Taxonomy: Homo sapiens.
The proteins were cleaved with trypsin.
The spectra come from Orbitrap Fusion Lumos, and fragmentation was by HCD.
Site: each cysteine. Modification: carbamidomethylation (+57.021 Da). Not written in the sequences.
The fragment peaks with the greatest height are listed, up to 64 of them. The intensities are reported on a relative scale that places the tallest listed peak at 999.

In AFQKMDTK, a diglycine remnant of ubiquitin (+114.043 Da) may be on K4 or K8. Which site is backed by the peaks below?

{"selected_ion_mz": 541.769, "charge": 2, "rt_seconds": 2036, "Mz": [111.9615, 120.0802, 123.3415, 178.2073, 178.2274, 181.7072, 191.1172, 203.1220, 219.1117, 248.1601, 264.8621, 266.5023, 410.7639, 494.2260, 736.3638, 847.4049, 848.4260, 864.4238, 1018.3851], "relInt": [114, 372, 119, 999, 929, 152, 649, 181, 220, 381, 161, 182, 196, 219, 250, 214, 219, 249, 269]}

The modified site is K4, giving AFQK(gg)MDTK. y2+ at 248.1601 and y4+ at 494.2260: consistent with K4, not with K8.

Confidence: 99%
What each peak is: 120.0802 = immonium F, 191.1172 = a2+, 219.1117 = b2+, 248.1601 = y2+, 494.2260 = y4+, 736.3638 = y5+, 864.4238 = y6+